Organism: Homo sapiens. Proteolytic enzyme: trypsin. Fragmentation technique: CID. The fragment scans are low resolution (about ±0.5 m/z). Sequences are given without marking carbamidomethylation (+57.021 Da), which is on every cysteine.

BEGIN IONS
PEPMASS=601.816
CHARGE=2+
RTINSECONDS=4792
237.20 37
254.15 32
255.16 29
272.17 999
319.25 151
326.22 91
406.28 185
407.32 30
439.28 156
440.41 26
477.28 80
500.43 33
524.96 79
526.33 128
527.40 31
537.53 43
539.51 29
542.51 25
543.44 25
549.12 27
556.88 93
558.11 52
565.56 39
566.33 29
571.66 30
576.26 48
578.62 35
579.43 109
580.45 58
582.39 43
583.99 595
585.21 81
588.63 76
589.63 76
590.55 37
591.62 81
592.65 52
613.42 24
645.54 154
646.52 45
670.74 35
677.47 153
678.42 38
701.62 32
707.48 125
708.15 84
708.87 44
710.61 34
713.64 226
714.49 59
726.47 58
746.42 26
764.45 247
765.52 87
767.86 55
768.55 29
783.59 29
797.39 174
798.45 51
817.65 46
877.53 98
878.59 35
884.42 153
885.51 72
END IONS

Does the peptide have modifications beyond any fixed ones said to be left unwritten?
Yes, it carries formylation on the N-terminus.

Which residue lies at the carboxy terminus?
Lysine, symbol K.

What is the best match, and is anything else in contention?
(+27.99)-TPVLSAEASTAK, 0.90

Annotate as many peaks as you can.
y3 = 319.25, b3 = 326.22, y4 = 406.28, y4 isotope = 407.32, b4 = 439.28, b4 isotope = 440.41, y5 = 477.28, b5 = 526.33, b5 isotope = 527.40, b6-18 = 579.43, y7 = 677.47, y7 isotope = 678.42, b7 = 726.47, y8-18 = 746.42, y8 = 764.45, y8 isotope = 765.52, b8 = 797.39, b8 isotope = 798.45, y9 = 877.53, y9 isotope = 878.59, b9 = 884.42, b9 isotope = 885.51